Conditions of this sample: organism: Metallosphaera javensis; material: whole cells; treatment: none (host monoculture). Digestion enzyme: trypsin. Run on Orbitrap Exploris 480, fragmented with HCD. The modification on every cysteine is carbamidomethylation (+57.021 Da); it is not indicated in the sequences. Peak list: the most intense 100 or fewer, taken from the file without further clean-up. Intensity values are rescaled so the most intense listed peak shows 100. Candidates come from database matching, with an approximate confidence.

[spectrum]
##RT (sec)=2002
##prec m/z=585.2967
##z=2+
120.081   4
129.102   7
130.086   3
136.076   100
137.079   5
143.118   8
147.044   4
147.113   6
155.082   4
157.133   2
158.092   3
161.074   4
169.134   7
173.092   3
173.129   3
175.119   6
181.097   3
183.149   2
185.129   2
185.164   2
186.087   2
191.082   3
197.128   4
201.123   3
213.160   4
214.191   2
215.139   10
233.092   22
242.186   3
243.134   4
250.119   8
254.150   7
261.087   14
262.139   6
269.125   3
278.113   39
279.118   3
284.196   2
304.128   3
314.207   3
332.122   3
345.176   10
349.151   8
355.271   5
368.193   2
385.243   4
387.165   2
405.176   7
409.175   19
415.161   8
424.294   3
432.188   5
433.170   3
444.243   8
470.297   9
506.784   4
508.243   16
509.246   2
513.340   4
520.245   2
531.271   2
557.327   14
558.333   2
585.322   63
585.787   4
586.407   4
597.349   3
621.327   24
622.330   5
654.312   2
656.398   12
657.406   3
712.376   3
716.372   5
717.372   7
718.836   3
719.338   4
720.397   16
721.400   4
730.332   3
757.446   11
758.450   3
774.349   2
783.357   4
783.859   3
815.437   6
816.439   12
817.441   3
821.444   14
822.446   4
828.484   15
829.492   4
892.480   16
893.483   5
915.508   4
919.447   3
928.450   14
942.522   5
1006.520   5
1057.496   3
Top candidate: YNATVLVM(+15.99)DK (prob. 99%)
Calculated mass: 1168.5798 Da
Explained intensity: 60%
Cleavages seen: 9 of 9
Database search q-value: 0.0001
Stretches of unproven order: none
Matched peaks:
immonium Y: 136.076
b2: 278.113
y5: 621.327
y3: 409.175
y6: 720.397
y8: 892.480
y4: 508.243
y8-CH4SO: 828.484
y7: 821.444
y5-CH4SO: 557.327
b2-NH3: 261.087
y6-CH4SO: 656.398
y7-CH4SO: 757.446
y3-CH4SO: 345.176
b3: 349.151
y4-CH4SO: 444.243
a2: 250.119
y1-H2O: 129.102
y1: 147.113
y2: 262.139
y8 M+1: 893.483
y9: 1006.520
y9-CH4SO: 942.522
y5 M+1: 622.330
b4-H2O: 432.188
immonium Y M+1: 137.079
internal VL: 213.160
y8-CH4SO M+1: 829.492
y7 M+1: 822.446
internal ATVL: 385.243
y6 M+1: 721.400
internal AT-H2O: 155.082
internal NA-CO: 158.092
b2 M+1: 279.118
internal TVL: 314.207
b4-NH3: 433.170
b3-NH3: 332.122
y1-NH3: 130.086
internal TV-CO: 173.129
y7-CH4SO M+1: 758.450
y6-CH4SO M+1: 657.406
internal AT: 173.092
internal TV: 201.123
internal NA: 186.087
y5-CH4SO M+1: 558.333
y4 M+1: 509.246
internal VL-CO: 185.164